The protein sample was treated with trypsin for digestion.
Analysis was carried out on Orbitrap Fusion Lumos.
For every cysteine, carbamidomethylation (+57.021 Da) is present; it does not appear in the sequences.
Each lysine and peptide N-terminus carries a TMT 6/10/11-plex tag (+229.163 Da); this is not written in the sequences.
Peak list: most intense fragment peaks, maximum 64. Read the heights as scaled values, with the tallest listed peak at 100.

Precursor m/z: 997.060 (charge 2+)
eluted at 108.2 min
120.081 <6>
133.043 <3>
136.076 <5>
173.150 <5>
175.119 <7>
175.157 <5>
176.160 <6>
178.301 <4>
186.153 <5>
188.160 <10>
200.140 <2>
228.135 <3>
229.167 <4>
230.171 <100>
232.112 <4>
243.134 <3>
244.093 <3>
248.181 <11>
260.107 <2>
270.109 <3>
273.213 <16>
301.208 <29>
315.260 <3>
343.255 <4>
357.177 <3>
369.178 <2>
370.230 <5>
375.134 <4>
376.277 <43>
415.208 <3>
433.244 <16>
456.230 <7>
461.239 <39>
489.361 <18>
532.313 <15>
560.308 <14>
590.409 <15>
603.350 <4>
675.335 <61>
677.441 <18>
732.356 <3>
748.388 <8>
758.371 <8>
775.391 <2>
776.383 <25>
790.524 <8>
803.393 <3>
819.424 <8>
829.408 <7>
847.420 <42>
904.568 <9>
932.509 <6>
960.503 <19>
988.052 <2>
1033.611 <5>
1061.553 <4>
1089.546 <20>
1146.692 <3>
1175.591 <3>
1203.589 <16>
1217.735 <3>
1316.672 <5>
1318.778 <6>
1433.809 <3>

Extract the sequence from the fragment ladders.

With m/z 997.060 and charge 2+, the precursor has a neutral mass of 1992.105 Da.

From the C-terminus, the y series, with water plus one proton (19.018) as its origin:
y1 376.277: +357.259 = K(+229.16)
y2 489.361: +113.084 = L/I
y3 590.409: +101.048 = T
y4 677.441: +87.032 = S
y5 790.524: +113.083 = L/I
y6 904.568: +114.044 = N
y7 1033.611: +129.043 = E
y8 1146.692: +113.081 = L/I
y9 1217.735: +71.043 = A
y10 1318.778: +101.043 = T
y11 1433.809: +115.031 = D
Remaining mass between the last y ion and MH+: 559.30 = unidentified residues

Starting from a proton (1.007), the b series reads from the N-terminus:
b1 301.208: +300.201 = A with the terminal +229.16
b2 461.239: +160.031 = C(+57.02)
b3 560.308: +99.069 = V
b4 675.335: +115.027 = D
b5 776.383: +101.048 = T
b6 847.420: +71.037 = A
b7 960.503: +113.083 = L/I
b8 1089.546: +129.043 = E
b9 1203.589: +114.043 = N
b10 1316.672: +113.083 = L/I

Peptide: ACVDTALENLSTLK | calculated mass: 1992.097 Da. Telling L from I takes more than these masses.

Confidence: confident
Labelled peaks: y1 = 376.28, y2 = 489.36, y3 = 590.41, y4 = 677.44, y5 = 790.52, y6 = 904.57, y7 = 1033.61, y8 = 1146.69, y9 = 1217.74, y10 = 1318.78, y11 = 1433.81, b1 = 301.21, b2 = 461.24, b3 = 560.31, b4 = 675.34, b5 = 776.38, b6 = 847.42, b7 = 960.50, b8 = 1089.55, b9 = 1203.59, b10 = 1316.67, b5-H2O = 758.37, b6-H2O = 829.41, a1 = 273.21, a2 = 433.24, a3 = 532.31, a5 = 748.39, a6 = 819.42, a7 = 932.51, a8 = 1061.55, a9 = 1175.59, prec-H2O++ = 988.05, int. NL-CO = 200.14, int. NL = 228.14, int. CV-CO = 232.11, int. LE = 243.13, int. EN = 244.09, int. CV = 260.11, int. LEN = 357.18, int. CVD = 375.13, imm C(cam) = 133.04, intact tag = 230.17